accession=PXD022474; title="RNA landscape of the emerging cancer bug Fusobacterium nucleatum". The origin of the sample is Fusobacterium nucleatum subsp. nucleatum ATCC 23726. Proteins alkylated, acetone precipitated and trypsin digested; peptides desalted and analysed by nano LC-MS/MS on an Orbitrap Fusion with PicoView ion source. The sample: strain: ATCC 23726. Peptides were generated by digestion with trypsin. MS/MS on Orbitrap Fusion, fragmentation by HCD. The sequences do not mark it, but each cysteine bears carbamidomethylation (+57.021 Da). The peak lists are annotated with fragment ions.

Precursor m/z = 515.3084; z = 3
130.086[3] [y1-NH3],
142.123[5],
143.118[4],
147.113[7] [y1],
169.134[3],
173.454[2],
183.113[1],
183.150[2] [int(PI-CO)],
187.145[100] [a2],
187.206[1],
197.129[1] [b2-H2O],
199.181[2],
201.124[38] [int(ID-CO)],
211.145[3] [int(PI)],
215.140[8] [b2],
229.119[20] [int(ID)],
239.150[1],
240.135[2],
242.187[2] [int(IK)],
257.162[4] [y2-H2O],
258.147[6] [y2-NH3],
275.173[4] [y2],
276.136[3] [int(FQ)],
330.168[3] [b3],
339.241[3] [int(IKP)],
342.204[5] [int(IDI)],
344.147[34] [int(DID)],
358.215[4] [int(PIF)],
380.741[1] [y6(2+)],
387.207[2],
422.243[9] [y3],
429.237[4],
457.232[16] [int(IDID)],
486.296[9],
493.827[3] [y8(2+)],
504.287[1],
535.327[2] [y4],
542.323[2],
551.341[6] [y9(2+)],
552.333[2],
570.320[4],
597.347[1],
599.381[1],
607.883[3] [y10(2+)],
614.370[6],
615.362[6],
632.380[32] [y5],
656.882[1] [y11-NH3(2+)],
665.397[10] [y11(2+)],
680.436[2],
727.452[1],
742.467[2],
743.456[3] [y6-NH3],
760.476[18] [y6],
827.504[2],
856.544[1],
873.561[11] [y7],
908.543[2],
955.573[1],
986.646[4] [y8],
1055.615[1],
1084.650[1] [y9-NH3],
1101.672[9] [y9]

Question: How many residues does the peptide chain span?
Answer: Residue count: 13.

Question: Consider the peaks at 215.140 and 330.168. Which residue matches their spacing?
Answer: The spacing of 115.028 matches aspartate (D), whose residue mass is 115.027.

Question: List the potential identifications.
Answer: {"TIDIDLIKPIFQK": 0.99}

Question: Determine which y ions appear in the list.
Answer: y1, y2, y3, y4, y5, y6, y7, y8, y9, y10 and y11.

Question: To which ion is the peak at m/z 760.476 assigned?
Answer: The peak at m/z 760.476 is assigned to y6, which represents the last 6 residues (KPIFQK), charge 1+.